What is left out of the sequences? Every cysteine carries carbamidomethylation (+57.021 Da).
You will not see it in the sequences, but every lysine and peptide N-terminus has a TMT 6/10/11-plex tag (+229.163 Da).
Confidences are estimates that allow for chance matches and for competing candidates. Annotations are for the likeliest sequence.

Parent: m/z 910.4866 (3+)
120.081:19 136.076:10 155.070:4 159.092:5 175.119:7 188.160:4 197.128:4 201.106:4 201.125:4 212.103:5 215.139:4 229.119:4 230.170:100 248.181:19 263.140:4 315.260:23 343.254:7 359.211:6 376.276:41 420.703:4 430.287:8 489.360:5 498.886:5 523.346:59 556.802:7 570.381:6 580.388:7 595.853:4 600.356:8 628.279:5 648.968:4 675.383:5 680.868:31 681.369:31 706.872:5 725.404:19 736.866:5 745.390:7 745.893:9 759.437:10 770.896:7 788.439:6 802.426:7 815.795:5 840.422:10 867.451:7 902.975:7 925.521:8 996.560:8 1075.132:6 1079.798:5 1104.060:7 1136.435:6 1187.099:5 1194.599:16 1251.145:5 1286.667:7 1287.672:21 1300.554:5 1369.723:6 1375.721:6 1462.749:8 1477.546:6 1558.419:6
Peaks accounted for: intact tag = 230.170, y2 = 523.346, y1 = 376.276, b11 2+ M+1 = 681.369, b11 2+ = 680.868, a1 = 315.260, imm. F = 120.081, y4 = 725.404, b12 2+ M+1 = 745.893, b2 = 430.287, y7 = 996.560, y6 = 925.521, b14 2+ = 867.451, b19 2+ = 1104.060, b1 = 343.254, b12 2+ = 745.390, b15 2+ = 902.975, y10 = 1369.723, b5 = 675.383
Candidate sequences:
1) ISASSATRELDELMASLSDFK | very high
Elemental formula: C112[13C]8H199N27[15N]2O40S
Explained intensity: 58%
From protein: Paxillin (PXN, P49023)
Protein positions: 257-277
Protein's organism: Homo sapiens
Precursor neutral mass: 2728.438 Da
Residues whose order the peaks leave open: A3-S5, A6-D11, L13-M14, S16-L17, S18-D19

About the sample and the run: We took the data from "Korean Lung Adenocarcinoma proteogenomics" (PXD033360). Biological source: Homo sapiens. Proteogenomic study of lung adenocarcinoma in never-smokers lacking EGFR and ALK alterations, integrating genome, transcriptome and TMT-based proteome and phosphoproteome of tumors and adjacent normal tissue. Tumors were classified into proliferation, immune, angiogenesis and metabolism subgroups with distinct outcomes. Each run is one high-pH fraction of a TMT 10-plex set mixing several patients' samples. Sample conditions: material: lung tissue; clinical group: never-smoker lung adenocarcinoma without EGFR or ALK alteration; extract: tryptic peptides, high-pH reversed-phase fraction, global proteome; fraction: 6. The proteins were cleaved with trypsin. Data were collected with HCD fragmentation on Q Exactive.